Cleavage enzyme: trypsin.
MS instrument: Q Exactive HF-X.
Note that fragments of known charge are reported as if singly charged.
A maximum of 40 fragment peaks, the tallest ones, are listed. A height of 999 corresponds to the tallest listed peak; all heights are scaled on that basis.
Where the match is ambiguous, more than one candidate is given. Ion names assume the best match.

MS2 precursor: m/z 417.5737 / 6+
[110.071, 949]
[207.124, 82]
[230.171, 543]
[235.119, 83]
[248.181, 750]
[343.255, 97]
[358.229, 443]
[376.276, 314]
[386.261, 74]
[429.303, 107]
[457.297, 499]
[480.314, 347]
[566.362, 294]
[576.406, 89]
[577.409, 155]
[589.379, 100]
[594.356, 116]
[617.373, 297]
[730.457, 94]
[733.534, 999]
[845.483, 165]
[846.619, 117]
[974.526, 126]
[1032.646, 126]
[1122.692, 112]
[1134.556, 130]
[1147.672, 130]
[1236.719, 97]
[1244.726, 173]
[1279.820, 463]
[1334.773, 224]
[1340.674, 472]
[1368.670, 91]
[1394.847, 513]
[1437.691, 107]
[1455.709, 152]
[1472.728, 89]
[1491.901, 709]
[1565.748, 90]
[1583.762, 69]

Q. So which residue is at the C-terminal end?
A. Lysine (K).

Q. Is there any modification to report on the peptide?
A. Yes. Present: a TMT 6/10/11-plex tag on the N-terminus, carbamidomethylation on C7, a TMT 6/10/11-plex tag on K14 and a TMT 6/10/11-plex tag on K15.

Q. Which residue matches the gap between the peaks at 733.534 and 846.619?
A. Gap of 113.085 observed, consistent with residue mass 113.084 for leucine or isoleucine (L/I).

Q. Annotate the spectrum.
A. 110.071 imm(H), 207.124 int(PH-CO), 230.171 whole tag, 235.119 int(PH), 343.255 b1+, 376.276 y1+, 480.314 b2+, 589.379 a3+, 617.373 b3+, 730.457 b4+, 733.534 y2+, 845.483 b5+, 846.619 y3+, 974.526 b6+, 1134.556 b7+, 1340.674 a9+, 1368.670 b9+, 1437.691 b10-H2O+, 1455.709 b10+, 1565.748 b11-H2O+, 1583.762 b11+

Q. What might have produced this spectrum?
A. [TMT6plex]-IHHLDEC[Carbamidomethyl]PHSQALK[TMT6plex]K[TMT6plex]
Confidence: 99%

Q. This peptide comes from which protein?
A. Anterior gradient protein 2 homolog (AGR2, O95994), residues 75 to 89.

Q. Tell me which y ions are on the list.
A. y1, y2 and y3.

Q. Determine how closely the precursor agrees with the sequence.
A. Calculated m/z: 417.5738; error: -0.1 ppm.